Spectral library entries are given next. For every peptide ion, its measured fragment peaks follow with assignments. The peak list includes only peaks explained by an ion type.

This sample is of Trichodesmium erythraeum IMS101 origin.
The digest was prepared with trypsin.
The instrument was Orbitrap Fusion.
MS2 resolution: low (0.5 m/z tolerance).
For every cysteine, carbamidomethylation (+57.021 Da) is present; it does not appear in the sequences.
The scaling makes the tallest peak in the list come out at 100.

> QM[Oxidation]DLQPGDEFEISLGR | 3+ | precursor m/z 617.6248
173.07	13	y3 2+
175.11	17	y1
215.14	12	y2-NH3
259.14	14	b2-NH3
276.07	24	b2
345.20	12	y3
374.08	53	b3-NH3
375.07	16	b3-NH3 iso1
432.24	68	y4
433.26	27	y4 iso1
487.19	18	b4-NH3
504.21	25	b4
545.31	100	y5
546.29	29	y5 iso1
614.28	23	b5-H2O
632.29	26	b5
633.31	13	b5 iso1
674.36	73	y6
779.41	15	y14-H2O 2+
821.43	54	y7
822.44	25	y7 iso1
1122.49	17	y10
1123.47	13	y10 iso1
How sure: very strong